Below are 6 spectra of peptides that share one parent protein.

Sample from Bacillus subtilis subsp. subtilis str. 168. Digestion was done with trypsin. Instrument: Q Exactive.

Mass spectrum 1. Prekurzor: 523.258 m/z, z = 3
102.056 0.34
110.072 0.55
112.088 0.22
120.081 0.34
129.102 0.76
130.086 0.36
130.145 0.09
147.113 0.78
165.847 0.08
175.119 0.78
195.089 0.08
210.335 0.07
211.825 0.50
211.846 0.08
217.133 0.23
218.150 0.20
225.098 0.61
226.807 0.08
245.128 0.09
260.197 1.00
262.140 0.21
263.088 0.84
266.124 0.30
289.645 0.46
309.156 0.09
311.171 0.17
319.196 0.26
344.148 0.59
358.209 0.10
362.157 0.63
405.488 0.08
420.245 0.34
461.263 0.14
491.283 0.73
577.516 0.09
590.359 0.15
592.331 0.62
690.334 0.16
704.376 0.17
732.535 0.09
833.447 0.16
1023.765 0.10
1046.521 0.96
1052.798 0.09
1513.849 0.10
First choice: SHHPFEENVATTAK, 90%
Peak labels:
- E immonium, 102.056
- H immonium, 110.072
- F immonium, 120.081
- y1-H2O, 129.102
- y1-NH3, 130.086
- y1, 147.113
- y2, 218.150
- b2, 225.098
- y3, 319.196
- b3-H2O, 344.148
- b3, 362.157
- y4, 420.245
- y5, 491.283

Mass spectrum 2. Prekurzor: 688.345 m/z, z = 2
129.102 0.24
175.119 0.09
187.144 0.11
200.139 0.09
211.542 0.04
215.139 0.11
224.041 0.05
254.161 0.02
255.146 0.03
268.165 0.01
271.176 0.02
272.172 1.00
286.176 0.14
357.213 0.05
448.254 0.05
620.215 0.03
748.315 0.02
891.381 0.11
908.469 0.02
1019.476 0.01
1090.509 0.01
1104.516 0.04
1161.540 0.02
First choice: TLAAKPDEYDPR, 99%
Peak labels:
- y1, 175.119
- a2, 187.144
- internal-AK, 200.139
- b2, 215.139
- y2-H2O, 254.161
- y2-NH3, 255.146
- b3-H2O, 268.165
- internal-AAK, 271.176
- y2, 272.172
- b3, 286.176
- b4, 357.213
- internal-PDEYD, 620.215
- y7, 891.381
- y8, 1019.476
- y9, 1090.509
- b10, 1104.516
- y10, 1161.540

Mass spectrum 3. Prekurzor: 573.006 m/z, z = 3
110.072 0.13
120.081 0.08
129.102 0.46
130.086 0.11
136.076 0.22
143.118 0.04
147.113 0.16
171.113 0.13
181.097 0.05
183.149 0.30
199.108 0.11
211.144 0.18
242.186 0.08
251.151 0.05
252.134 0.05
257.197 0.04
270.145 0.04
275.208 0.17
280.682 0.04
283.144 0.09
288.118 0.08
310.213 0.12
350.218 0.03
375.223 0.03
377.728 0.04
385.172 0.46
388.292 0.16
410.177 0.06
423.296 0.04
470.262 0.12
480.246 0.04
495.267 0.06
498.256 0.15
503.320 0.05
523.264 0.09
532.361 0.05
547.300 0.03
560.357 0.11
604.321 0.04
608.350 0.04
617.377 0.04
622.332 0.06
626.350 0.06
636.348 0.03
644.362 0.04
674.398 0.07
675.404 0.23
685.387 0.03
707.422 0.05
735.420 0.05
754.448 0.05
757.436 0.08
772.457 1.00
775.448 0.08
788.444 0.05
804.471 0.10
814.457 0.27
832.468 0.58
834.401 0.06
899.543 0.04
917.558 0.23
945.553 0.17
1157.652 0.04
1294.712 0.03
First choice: PLVLHGGTGIPTADIKK, 99%
Peak labels:
- H immonium, 110.072
- y1-H2O, 129.102
- y1-NH3, 130.086
- internal-GI-CO, 143.118
- y1, 147.113
- internal-GI, 171.113
- internal-PT-H2O, 181.097
- a2, 183.149
- internal-PT, 199.108
- b2, 211.144
- internal-IK, 242.186
- internal-LH, 251.151
- internal-PTA-H2O, 252.134
- y2-H2O, 257.197
- internal-PTA, 270.145
- y2, 275.208
- b5^2+, 280.682
- internal-TAD, 288.118
- b3, 310.213
- internal-VLH, 350.218
- y7-H2O^2+, 377.728
- internal-PTAD, 385.172
- y3, 388.292
- b4, 423.296
- internal-PTADI, 498.256
- y4, 503.320
- a5, 532.361
- b5, 560.357
- b6, 617.377
- internal-PTADIK, 626.350
- b7, 674.398
- y6, 675.404
- y7-H2O, 754.448
- b8-H2O, 757.436
- y7, 772.457
- b8, 775.448
- a9, 804.471
- b9-H2O, 814.457
- b9, 832.468
- a10, 917.558
- b10, 945.553
- y12, 1157.652
- y13, 1294.712

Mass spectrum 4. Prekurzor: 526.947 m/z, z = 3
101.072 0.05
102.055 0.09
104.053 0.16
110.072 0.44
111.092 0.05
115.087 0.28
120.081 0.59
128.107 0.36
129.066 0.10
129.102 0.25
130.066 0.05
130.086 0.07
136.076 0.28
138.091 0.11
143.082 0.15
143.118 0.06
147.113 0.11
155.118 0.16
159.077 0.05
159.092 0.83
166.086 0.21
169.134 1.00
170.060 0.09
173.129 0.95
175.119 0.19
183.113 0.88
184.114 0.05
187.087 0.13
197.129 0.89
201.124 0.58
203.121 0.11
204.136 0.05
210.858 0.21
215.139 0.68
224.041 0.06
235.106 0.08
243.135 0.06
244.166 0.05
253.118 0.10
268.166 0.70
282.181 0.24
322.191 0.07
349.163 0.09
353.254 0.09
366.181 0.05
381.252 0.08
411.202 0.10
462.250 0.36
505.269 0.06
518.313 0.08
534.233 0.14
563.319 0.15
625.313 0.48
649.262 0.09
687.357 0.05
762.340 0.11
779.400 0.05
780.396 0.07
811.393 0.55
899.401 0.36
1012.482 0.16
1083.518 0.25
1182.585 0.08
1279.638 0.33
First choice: VTVPVAIHLDHGSSF, 99%
Peak labels:
- H immonium, 110.072
- F immonium, 120.081
- y1, 166.086
- a2, 173.129
- b2-H2O, 183.113
- b2-H2O M+1, 184.114
- b2, 201.124
- y2-H2O, 235.106
- y2, 253.118
- internal-PVA, 268.166
- b3-H2O, 282.181
- internal-PVAI, 381.252
- y5, 534.233
- y6, 649.262
- y7, 762.340
- y8, 899.401
- y9, 1012.482
- y10, 1083.518
- y11, 1182.585
- y12, 1279.638

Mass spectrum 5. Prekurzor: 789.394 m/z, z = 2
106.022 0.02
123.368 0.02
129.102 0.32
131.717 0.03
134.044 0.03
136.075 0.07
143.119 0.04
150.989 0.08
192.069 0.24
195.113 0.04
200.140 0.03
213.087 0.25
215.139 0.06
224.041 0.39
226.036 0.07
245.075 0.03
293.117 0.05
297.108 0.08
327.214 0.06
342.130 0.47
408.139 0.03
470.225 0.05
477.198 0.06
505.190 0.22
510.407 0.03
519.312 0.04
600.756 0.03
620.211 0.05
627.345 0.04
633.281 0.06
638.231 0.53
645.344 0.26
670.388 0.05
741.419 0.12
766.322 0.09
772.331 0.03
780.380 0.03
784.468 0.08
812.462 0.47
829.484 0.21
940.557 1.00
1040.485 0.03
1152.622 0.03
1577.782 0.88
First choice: AVRETLAAKPDEYD, 99%
Peak labels:
- y1, 134.044
- Y immonium, 136.075
- a2, 143.119
- internal-AK, 200.140
- internal-PD, 213.087
- internal-TL, 215.139
- internal-DE, 245.075
- y2, 297.108
- b3, 327.214
- internal-PDE, 342.130
- y3-H2O, 408.139
- internal-KPDE, 470.225
- internal-PDEY, 505.190
- b10^2+, 519.312
- y5, 638.231
- b6, 670.388
- b7, 741.419
- y6, 766.322
- precursor-H2O^2+, 780.380
- a8, 784.468
- b8, 812.462
- b9, 940.557
- precursor, 1577.782

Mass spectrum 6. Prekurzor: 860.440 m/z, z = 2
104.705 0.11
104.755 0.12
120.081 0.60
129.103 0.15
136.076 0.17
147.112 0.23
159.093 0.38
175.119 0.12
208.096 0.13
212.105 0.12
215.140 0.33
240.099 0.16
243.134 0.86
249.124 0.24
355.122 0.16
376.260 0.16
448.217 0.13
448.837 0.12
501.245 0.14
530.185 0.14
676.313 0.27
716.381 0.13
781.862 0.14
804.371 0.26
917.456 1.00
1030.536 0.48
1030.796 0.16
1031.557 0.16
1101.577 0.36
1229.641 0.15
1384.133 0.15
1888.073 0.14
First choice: LEFTQAILQAAEEEK, 99%
Peak labels:
- F immonium, 120.081
- y1-H2O, 129.103
- y1, 147.112
- a2, 215.140
- b2, 243.134
- internal-FT, 249.124
- internal-FTQA, 448.217
- y6, 676.313
- y7, 804.371
- y8, 917.456
- y9, 1030.536
- y10, 1101.577
- y11, 1229.641

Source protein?
Probable fructose-bisphosphate aldolase (fbaA, P13243).

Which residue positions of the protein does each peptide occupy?
LEFTQAILQAAEEEK (28-42), VTVPVAIHLDHGSSF (76-90), SHHPFEENVATTAK (109-122), PLVLHGGTGIPTADIKK (205-221), AVRETLAAKPDEYD (243-256), TLAAKPDEYDPR (247-258).

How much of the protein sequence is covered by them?
27% of the sequence (77 out of 285 residues).